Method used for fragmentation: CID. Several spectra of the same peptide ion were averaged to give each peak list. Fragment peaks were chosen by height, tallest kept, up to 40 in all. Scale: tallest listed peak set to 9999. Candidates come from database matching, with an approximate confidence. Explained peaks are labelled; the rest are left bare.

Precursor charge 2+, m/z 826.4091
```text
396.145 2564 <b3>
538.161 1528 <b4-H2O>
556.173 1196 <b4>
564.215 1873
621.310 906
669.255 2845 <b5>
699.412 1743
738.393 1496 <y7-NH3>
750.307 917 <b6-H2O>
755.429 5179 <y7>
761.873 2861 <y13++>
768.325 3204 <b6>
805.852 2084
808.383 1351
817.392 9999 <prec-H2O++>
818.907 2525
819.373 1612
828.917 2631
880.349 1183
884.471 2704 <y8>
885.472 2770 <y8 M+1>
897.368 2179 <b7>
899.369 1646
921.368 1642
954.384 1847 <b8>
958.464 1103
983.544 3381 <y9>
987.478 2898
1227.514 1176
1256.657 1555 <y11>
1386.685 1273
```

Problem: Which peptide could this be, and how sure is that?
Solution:
* EHEC[Carbamidomethyl]LVEGPLNNLK - 99%

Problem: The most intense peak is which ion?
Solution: m/z 817.392, ion prec-H2O++, the whole peptide after loss of water.

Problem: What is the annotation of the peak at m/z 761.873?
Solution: The signal at m/z 761.873 is annotated y13++: the last 13 residues (HECLVEGPLNNLK), charge 2+.

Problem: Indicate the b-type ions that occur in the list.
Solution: b3, b4, b5, b6, b7 and b8.